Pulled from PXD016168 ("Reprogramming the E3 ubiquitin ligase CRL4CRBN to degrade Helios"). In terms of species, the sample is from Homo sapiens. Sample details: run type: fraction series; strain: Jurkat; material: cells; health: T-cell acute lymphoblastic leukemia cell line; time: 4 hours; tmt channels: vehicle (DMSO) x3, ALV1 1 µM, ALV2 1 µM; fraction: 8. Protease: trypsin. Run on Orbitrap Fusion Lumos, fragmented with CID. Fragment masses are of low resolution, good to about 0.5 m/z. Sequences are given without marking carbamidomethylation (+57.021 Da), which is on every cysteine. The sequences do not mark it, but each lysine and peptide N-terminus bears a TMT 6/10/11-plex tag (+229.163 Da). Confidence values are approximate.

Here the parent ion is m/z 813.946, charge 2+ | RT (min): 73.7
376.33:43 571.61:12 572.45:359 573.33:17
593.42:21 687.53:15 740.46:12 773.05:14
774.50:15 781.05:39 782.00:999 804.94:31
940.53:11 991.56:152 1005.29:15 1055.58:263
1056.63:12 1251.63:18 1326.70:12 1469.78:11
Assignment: AYEM(+15.99)LSDPVK
Estimated probability: 99%
Mods: oxidation on M4
Calculated mass: 1625.8740 Da
Intensity explained: 39%
Backbone bonds with an ion: 5 of 9
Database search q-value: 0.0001
Precursor neutral mass: 1625.877 Da
Residues whose order the peaks leave open: A1-E3, L5-S6, P8-V9
Identified fragments: {"y1": 376.33, "y3": 572.45, "y4": 687.53, "b3": 593.42, "b4": 740.46, "b6": 940.53, "b7": 1055.58, "b9": 1251.63, "parent-H2O++": 804.94, "y3 iso1": 573.33, "b7 iso1": 1056.63}